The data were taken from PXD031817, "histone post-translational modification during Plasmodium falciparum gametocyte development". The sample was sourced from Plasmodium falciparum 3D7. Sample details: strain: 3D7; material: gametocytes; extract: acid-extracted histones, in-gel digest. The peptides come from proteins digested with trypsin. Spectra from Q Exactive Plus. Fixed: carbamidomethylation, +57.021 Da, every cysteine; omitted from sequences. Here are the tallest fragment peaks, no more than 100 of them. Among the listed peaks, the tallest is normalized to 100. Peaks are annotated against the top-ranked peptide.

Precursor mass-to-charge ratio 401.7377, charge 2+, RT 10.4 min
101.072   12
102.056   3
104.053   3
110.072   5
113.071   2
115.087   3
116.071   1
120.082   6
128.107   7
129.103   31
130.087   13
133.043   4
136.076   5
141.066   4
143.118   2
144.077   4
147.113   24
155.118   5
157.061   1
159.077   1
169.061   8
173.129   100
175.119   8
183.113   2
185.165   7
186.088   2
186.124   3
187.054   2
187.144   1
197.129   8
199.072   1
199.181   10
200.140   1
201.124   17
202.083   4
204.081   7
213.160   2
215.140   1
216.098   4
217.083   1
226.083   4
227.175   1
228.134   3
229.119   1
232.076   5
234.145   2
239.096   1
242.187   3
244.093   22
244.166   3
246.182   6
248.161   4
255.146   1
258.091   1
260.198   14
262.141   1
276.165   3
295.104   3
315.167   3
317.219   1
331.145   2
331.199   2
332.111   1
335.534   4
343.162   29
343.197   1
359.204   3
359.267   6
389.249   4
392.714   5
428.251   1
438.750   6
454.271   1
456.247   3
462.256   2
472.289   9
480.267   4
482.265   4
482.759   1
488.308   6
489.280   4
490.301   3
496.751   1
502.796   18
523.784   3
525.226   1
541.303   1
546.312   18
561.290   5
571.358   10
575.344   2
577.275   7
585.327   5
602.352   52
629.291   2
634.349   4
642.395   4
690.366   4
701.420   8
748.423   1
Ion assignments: y1 +K (147.113) | y2 +I (260.198) | y3 +V (359.267) | y4 +E (488.308) | y5 +N (602.352) | y6 +V (701.420) | b2 +TV (201.124) | b3 +N (315.167) | y1-H2O (129.103) | y1-NH3 (130.087) | y2-H2O (242.187) | y5-NH3 (585.327) | b2-H2O (183.113) | a2 (173.129) | VNE internal (343.162) | NEVI internal (456.247) | imm. E (102.056)
Best match: TVNEVIK
How sure: firm
Modifications: none | Molecular formula: C35H63N9O12 | Precursor error: +1.5 ppm | Explained intensity: 49% | Bonds covered: 6 of 6 | Protein: 2-oxoisovalerate dehydrogenase subunit alpha (PF3D7_1312600, Q8IEJ6) | Position in protein: 52-58 | Taxon: Plasmodium falciparum | Observed mass: 801.461 Da | Stretches of unproven order: none
Likely co-fragmented peptide: CAVISPR (2+), giving y1 (175.119) | b2 (232.076) | b3 (331.145) | y3 (359.204) | y4 (472.289) | y5 (571.358) | y6 (642.395)